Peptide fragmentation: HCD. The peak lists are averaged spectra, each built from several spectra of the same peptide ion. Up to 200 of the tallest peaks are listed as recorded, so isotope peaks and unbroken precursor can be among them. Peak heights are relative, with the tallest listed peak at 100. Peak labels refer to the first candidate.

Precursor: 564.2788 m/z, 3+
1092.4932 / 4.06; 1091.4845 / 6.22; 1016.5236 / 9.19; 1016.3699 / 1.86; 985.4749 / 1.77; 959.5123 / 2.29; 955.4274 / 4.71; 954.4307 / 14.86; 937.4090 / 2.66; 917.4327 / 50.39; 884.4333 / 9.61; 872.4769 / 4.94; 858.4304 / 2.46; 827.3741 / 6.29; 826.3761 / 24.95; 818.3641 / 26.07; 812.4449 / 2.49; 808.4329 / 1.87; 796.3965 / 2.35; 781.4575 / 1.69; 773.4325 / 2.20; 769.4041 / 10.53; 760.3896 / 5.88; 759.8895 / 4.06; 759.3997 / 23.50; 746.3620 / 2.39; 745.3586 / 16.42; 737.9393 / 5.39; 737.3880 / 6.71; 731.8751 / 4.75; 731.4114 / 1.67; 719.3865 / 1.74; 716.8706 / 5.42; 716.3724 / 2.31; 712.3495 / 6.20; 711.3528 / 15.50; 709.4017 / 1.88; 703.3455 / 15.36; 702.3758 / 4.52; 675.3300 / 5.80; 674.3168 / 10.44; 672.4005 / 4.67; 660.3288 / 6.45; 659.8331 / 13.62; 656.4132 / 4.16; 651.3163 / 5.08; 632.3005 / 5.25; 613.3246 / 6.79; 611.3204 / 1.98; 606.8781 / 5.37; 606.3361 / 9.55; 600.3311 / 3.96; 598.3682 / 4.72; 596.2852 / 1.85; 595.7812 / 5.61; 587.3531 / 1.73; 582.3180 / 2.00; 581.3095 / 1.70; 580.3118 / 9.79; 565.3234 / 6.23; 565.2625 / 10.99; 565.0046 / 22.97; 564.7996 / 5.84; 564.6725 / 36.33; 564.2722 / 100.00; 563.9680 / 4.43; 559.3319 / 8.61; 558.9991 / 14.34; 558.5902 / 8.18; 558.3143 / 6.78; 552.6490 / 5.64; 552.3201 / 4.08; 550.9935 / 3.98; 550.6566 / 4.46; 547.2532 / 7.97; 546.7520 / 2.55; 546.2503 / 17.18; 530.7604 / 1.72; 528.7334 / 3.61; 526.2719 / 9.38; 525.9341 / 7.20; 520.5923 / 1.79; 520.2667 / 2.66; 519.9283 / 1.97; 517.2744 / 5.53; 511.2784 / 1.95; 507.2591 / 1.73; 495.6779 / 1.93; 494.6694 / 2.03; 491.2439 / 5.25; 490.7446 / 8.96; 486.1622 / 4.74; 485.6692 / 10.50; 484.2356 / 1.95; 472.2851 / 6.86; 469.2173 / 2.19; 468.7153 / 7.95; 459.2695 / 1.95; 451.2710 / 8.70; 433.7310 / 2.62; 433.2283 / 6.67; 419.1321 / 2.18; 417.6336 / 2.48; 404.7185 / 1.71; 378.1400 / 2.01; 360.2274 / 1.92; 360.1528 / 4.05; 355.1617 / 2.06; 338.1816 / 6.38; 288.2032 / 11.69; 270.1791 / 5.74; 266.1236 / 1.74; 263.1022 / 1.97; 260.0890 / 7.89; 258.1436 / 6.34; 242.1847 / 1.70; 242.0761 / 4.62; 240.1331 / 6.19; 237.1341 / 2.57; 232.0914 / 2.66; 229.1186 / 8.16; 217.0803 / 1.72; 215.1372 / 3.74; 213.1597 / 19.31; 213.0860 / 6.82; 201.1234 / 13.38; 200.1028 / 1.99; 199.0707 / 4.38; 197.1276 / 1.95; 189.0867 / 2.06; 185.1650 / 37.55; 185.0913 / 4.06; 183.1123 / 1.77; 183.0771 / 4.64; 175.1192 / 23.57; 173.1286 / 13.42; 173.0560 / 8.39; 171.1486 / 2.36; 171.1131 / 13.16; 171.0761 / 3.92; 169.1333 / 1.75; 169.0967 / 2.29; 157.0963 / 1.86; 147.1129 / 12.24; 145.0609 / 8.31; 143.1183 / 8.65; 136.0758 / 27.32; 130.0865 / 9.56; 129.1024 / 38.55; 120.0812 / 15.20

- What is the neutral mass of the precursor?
  M = (m/z − 1.00728) × 3 = 1689.815 Da.

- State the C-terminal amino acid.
  Arginine (R).

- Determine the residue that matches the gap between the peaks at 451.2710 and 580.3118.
  Gap 129.0408: glutamate (E), residue mass 129.0426.

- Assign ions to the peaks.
  y1	175.1192
y2	338.1816
y3	451.2710
y4	580.3118
y5	711.3528
y6	826.3761
y7	954.4307
y8	1091.4845
y8^2	546.2503
y9^2	595.7812
y10^2	659.8331
y11^2	716.3724
y12^2	759.8895
y13^3	525.9341
b2	173.0560
b3	260.0890
b6	600.3311
b7	737.3880
b8^2	433.2283
b9^2	490.7446
y7-NH3	937.4090
y7-H2O^2	468.7153
y10-NH3^2	651.3163
b3-H2O	242.0761
b4-H2O	355.1617
b5-NH3	484.2356
b6-H2O	582.3180
b7-H2O	719.3865
a2	145.0609
a3	232.0914
a7	709.4017
prec^3	564.2722
int(GSL-H2O)	240.1331
int(GSL)	258.1436
immonium Y	136.0758
b8^2 13C	433.7310
y7-H2O^2 13C	469.2173
b9^2 13C	491.2439
y13^3 13C	526.2719
y8^2 13C	546.7520
y4 13C	581.3095
y9^2 13C	596.2852
y10^2 13C	660.3288
y5 13C	712.3495
y12^2 13C	760.3896
y6 13C	827.3741
y7 13C	955.4274
y8 13C	1092.4932

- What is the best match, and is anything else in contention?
  DGSLKVHQDMELYR (confidence 99%)